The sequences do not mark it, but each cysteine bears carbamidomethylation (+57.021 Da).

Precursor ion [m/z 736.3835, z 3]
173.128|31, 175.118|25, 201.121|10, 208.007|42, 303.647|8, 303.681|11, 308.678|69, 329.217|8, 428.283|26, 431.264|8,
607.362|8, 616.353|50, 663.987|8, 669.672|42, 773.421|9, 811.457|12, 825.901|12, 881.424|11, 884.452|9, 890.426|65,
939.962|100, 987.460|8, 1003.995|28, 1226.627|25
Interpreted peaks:
| m/z | ion |
|---|---|
| 173.128 | a2 |
| 175.118 | y1 |
| 201.121 | b2 |
| 308.678 | y5++ |
| 329.217 | b3 |
| 428.283 | b4 |
| 616.353 | y5 |
| 669.672 | y17+++ |
| 825.901 | y14++ |
| 881.424 | y15-H2O++ |
| 884.452 | y8-NH3 |
| 890.426 | y15++ |
| 939.962 | y16++ |
| 1003.995 | y17++ |
Best match: SLKVENETEYIGLDPSTRR
P(correct): 90%
Close rivals: none found
Theoretical neutral mass: 2206.1230 Da | Share of listed intensity explained: 78% | Bonds covered: 6 of 18 | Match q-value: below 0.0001 | From protein: DNA mismatch repair protein MutS (mutS, A0A103PLX0) | Measured neutral mass: 2206.129 Da

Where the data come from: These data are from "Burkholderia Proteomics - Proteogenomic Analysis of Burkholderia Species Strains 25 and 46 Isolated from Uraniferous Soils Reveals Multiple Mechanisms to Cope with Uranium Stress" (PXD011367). The sample was sourced from Burkholderia sp. H5.7(2011). Experimental condition: strain: SRS-46; genome: SAMN08567954; material: cells; treatment: uranyl nitrate; dose: 1000 µM uranium; time: 1 day; medium: 4 M medium with 0.04% yeast extract. The digest was prepared with trypsin. Spectra from Q Exactive.